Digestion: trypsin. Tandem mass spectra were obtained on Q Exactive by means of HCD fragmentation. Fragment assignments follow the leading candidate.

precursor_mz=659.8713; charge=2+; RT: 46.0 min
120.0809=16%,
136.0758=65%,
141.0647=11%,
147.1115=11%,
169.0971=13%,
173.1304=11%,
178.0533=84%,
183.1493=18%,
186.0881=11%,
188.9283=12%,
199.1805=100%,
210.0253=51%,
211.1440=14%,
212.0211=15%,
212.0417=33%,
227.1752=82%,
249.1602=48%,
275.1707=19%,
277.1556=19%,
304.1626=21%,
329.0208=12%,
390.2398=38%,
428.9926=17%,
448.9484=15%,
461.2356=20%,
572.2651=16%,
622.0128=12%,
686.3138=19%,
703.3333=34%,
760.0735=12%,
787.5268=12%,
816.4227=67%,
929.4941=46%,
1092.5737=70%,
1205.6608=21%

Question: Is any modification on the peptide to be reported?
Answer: No.

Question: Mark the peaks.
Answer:
m/z 136.0758: Y immonium
m/z 147.1115: y1
m/z 186.0881: int. QG
m/z 199.1805: a2
m/z 227.1752: b2
m/z 249.1602: int. LY-CO
m/z 275.1707: y2
m/z 277.1556: int. LY
m/z 390.2398: b3
m/z 461.2356: y4
m/z 572.2651: y5-NH3
m/z 686.3138: y6-NH3
m/z 703.3333: y6
m/z 816.4227: y7
m/z 929.4941: y8
m/z 1092.5737: y9
m/z 1205.6608: y10

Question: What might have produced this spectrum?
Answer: ILYLLNQGEQK
ID confidence: 0.99